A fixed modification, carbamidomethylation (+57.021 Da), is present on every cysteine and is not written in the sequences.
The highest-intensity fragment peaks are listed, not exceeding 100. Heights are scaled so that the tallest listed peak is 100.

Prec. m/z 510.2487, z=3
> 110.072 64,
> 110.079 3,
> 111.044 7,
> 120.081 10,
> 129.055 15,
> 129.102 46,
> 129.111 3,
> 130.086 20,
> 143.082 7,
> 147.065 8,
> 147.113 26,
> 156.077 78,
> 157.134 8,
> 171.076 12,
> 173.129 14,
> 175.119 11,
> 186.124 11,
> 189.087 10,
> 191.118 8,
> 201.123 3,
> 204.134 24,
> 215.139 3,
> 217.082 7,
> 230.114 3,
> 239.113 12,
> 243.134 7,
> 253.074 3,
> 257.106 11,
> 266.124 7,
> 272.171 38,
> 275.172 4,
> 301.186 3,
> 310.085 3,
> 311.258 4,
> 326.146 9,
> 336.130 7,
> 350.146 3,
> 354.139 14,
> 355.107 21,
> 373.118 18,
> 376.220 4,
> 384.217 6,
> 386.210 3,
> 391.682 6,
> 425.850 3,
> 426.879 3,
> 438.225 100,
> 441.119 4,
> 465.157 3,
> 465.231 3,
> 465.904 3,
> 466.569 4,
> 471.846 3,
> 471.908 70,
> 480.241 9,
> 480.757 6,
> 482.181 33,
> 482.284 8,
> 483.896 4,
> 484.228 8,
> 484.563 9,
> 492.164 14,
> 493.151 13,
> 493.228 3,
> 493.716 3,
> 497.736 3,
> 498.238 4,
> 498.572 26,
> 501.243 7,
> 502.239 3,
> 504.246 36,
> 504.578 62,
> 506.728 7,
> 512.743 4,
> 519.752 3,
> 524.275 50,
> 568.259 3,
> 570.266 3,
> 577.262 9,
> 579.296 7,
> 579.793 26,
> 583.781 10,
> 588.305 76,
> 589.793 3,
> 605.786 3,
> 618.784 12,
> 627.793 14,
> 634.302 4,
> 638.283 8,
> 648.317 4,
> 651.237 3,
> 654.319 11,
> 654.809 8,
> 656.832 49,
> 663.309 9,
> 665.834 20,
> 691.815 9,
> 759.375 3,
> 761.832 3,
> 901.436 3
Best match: N[+0.9840]THQSGRLEETAGK
Reliability: 99%
Formula: C61H101N21O25
Calculated mass: 1527.7277 Da
Protein: Zinc finger protein 687 (ZNF687, Q8N1G0)
Protein positions: 879-892
Species: Homo sapiens
Stretches of unproven order: G6-R7
Annotated peaks: {"438.225": "y12+++", "588.305": "y11++", "471.908": "y13+++", "110.072": "immonium H", "504.578": "parent-NH3+++", "524.275": "y10++", "656.832": "y12++", "129.102": "y1-H2O+", "504.246": "parent-H2O+++", "579.793": "y11-NH3++", "147.113": "y1+", "204.134": "y2+", "130.086": "y1-NH3+", "627.793": "b11++", "354.139": "b3+", "239.113": "internal TH", "618.784": "b11-H2O++", "186.124": "y2-H2O+", "189.087": "a2+", "691.815": "b13++", "326.146": "a3+", "577.262": "b10++", "663.309": "b12++", "266.124": "internal HQ", "217.082": "b2+", "579.296": "y11-H2O++", "336.130": "b3-H2O+", "243.134": "internal LE", "480.757": "y9++", "391.682": "b7++", "376.220": "y4+", "512.743": "b9++", "634.302": "y6+", "275.172": "y3+", "648.317": "y12-NH3++", "215.139": "internal LE-CO", "568.259": "b10-H2O++", "230.114": "internal TAG"}

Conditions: Source organism: Homo sapiens. Experimental condition: strain: U2OS; treatment: hydroxyurea; time: 24 h; extract: His10-SUMO-2 conjugate purification (denaturing). Protein cleavage by trypsin. Ions fragmented via HCD.